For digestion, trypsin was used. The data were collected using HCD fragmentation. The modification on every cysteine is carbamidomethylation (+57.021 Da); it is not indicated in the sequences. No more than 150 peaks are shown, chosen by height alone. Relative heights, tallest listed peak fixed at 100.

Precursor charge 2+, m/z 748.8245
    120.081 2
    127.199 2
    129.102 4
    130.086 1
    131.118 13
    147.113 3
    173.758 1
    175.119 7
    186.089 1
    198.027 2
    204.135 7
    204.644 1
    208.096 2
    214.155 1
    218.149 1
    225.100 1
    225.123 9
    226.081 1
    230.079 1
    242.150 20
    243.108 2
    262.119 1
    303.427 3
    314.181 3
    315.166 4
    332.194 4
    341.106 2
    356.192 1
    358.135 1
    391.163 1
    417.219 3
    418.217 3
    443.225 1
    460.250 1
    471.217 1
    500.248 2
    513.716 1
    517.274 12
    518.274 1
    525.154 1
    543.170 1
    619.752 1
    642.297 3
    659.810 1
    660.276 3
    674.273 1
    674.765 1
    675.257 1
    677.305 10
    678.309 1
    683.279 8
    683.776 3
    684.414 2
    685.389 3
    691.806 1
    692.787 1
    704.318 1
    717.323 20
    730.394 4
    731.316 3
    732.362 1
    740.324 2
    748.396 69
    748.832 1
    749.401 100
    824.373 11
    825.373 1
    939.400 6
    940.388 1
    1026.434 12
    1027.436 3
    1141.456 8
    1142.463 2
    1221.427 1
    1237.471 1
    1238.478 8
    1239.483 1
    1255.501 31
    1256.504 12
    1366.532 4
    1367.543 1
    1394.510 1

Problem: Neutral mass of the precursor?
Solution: Result 1495.634 Da; calc: (m/z − 1.00728) × 2.

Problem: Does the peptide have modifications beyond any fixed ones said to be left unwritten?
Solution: None to report.

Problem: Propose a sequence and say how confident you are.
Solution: LQNDSDFCGQQGK - high, 99%

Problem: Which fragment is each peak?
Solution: 147.113 (y1 +K) | 204.135 (y2 +G) | 332.194 (y3 +Q) | 460.250 (y4 +Q) | 517.274 (y5 +G) | 677.305 (y6 +C) | 824.373 (y7 +F) | 939.400 (y8 +D) | 1026.434 (y9 +S) | 513.716 (y9 2+) | 1141.456 (y10 +D) | 1255.501 (y11 +N) | 242.150 (b2 +LQ) | 356.192 (b3 +N) | 471.217 (b4 +D) | 129.102 (y1-H2O) | 130.086 (y1-NH3) | 314.181 (y3-H2O) | 315.166 (y3-NH3) | 443.225 (y4-NH3) | 500.248 (y5-NH3) | 660.276 (y6-NH3) | 1238.478 (y11-NH3) | 1366.532 (y12-NH3) | 683.279 (y12-H2O 2+) | 225.123 (b2-NH3) | 214.155 (a2) | 186.089 (int(GQ)) | 230.079 (int(ND)) | 243.108 (int(QN)) | 358.135 (int(QND)) | 120.081 (immonium F) | 518.274 (y5 isotope) | 678.309 (y6 isotope) | 683.776 (y12-H2O 2+ isotope) | 825.373 (y7 isotope) | 1027.436 (y9 isotope) | 1142.463 (y10 isotope) | 1239.483 (y11-NH3 isotope) | 1256.504 (y11 isotope) | 1367.543 (y12-NH3 isotope)

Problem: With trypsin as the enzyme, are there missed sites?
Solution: None.